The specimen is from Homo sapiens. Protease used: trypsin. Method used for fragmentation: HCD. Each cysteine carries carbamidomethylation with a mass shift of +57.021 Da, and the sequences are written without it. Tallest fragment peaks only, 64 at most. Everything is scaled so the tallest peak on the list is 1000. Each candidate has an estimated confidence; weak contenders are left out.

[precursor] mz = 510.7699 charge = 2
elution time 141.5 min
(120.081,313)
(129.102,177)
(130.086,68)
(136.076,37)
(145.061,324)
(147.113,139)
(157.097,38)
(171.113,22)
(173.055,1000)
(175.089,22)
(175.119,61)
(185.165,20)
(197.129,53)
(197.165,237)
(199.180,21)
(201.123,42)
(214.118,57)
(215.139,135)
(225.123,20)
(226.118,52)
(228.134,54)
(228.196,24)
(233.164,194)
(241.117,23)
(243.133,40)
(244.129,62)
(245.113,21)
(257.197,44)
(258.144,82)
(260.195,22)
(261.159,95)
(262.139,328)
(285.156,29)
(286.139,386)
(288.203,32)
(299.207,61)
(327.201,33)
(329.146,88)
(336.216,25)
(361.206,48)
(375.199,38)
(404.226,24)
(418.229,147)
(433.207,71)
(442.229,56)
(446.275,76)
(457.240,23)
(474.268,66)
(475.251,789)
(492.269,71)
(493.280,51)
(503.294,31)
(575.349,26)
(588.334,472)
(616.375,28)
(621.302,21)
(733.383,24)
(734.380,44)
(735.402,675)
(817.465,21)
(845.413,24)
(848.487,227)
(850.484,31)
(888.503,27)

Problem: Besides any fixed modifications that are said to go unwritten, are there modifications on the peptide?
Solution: Yes. What should be reported: carbamylation on the N-terminus and deamidation on Q1.

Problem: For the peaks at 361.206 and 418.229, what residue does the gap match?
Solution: The residue mass of glycine (G) is 57.021, which matches the gap of 57.023.

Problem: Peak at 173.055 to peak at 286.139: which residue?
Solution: The separation is 113.084, consistent with leucine or isoleucine (L/I) at residue mass 113.084.

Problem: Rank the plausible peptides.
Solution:
1. (carb)-Q(deam)IFLGGVDK (99%)

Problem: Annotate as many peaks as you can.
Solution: b1 173.055, y5 475.251, y7 735.402, y6 588.334, b2 286.139, y2 262.139, a1 145.061, immonium F 120.081, y8 848.487, internal IF-CO 233.164, y1-H2O 129.102, y4 418.229, y1 147.113, internal IF 261.159, internal GGVD 329.146, a2 258.144, b3 433.207, y1-NH3 130.086, y2-H2O 244.129, internal GGV 214.118, internal LGG 228.134, y3 361.206, internal FLGG 375.199, internal GV 157.097, internal LGGV 327.201, y5-H2O 457.240, internal LG 171.113, y2-NH3 245.113

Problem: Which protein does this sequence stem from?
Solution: ADP/ATP translocase 2 (SLC25A5, P05141), residues 97 to 105; the same sequence is also encoded elsewhere (other genes: 1).

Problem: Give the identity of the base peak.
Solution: mz=173.055; ion=b1; description=the first residue (Q), charge 1+